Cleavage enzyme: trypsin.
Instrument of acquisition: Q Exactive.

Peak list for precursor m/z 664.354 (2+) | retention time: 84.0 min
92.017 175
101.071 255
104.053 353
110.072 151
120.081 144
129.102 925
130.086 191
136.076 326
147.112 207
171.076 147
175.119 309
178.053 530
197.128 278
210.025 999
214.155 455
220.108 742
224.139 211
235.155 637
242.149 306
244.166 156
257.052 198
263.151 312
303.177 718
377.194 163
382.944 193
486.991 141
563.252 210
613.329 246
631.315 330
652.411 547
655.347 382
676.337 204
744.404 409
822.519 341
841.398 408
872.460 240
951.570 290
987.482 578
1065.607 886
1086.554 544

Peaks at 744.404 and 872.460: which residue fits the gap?
The gap is 128.056, which matches glutamine (Q), residue mass 128.059.

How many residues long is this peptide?
The peptide has 11 residues.

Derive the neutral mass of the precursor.
The neutral mass is 1326.693 Da, from (m/z − 1.00728) × 2.

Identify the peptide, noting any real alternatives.
QLVDQLNVDQR
Confidence: 0.99

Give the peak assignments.
101.071 = a1, 175.119 = y1, 214.155 = a2, 224.139 = b2-H2O, 242.149 = b2, 303.177 = y2, 631.315 = y5, 655.347 = prec-H2O++, 744.404 = y6, 872.460 = y7, 987.482 = y8, 1086.554 = y9

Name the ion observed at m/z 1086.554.
The ion observed at m/z 1086.554 is y9. It represents the last 9 residues (VDQLNVDQR), charge 1+.

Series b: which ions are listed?
b2.

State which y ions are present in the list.
y1, y2, y5, y6, y7, y8 and y9.

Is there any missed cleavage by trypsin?
The peptide contains none.